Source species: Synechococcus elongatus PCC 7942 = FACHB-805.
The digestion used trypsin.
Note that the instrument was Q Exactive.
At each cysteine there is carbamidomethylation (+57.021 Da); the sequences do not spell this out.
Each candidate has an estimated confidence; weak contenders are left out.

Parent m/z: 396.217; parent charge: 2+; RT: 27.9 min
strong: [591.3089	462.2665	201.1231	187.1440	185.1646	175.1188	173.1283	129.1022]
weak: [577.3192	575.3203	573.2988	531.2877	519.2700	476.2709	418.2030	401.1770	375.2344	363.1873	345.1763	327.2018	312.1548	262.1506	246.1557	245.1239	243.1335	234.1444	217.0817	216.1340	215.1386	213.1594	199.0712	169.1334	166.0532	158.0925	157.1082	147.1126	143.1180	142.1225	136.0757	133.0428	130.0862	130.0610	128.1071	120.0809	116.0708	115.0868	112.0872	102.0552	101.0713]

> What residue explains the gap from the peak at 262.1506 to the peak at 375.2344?
A residue mass of 113.0841, that of leucine or isoleucine (L/I), matches the observed gap of 113.0838.

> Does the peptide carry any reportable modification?
The answer is no.

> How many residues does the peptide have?
Its length is 7 residues.

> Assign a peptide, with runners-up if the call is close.
SLESLSR (0.98)

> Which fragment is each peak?
175.1188  y1
262.1506  y2
375.2344  y3
462.2665  y4
591.3089  y5
201.1231  b2
157.1082  y1-H2O
158.0925  y1-NH3
245.1239  y2-NH3
573.2988  y5-H2O
312.1548  b3-H2O
173.1283  a2
199.0712  internal ES-H2O
215.1386  internal LE-CO
217.0817  internal ES
243.1335  internal LE
102.0552  E immonium
112.0872  R-NH3 immonium

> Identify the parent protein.
Aminotransferase (Synpcc7942_2258, Q31KY1), residues 2 to 8.

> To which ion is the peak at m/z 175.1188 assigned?
The peak at m/z 175.1188 comes from y1, that is, the last residue (R), charge 1+.

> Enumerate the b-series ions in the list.
b2.